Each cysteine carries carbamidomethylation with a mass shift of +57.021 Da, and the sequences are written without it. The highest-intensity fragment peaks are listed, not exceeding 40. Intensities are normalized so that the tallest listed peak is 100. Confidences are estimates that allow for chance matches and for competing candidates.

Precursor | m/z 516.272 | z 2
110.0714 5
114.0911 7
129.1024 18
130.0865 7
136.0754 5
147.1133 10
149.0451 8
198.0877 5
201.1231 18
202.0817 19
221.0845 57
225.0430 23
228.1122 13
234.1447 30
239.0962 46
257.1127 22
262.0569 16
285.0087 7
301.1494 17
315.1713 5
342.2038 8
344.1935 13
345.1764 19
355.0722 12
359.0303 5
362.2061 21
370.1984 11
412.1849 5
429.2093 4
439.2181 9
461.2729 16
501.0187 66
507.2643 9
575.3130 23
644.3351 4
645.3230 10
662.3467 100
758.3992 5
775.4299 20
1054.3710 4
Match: (fo)-LDLSNVQSK
Confidence in the match: 0.90
Next best: none in contention
Mods: formylation on the N-terminus
Molecular formula: C43H74N12O17
Matched intensity: 60%
Ions assigned: 114.0911: a1 | 129.1024: y1-18 | 130.0865: y1-17 | 147.1133: y1 | 201.1231: internal LS | 202.0817: internal SN | 234.1447: y2 | 257.1127: b2 | 301.1494: internal SNV | 342.2038: a3 | 344.1935: y3-18 | 345.1764: y3-17 | 362.2061: y3 | 370.1984: b3 | 429.2093: internal SNVQ | 439.2181: b4-18 | 461.2729: y4 | 507.2643: precursor-18(2+) | 575.3130: y5 | 644.3351: y6-18 | 645.3230: y6-17 | 662.3467: y6 | 758.3992: y7-17 | 775.4299: y7

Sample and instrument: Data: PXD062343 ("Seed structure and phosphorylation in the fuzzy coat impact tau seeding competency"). The sample comes from Homo sapiens. In vitro kinase reaction (2.5 h, 30 °C); SDS-PAGE band excised, reduced, alkylated, in-gel trypsin digest; nano C18 LC (30 min gradient) on Orbitrap Exploris 480, DDA with HCD; phosphosite search with Proteome Discoverer. Digestion protease: trypsin. How were the spectra acquired? On Orbitrap Exploris 480, using HCD.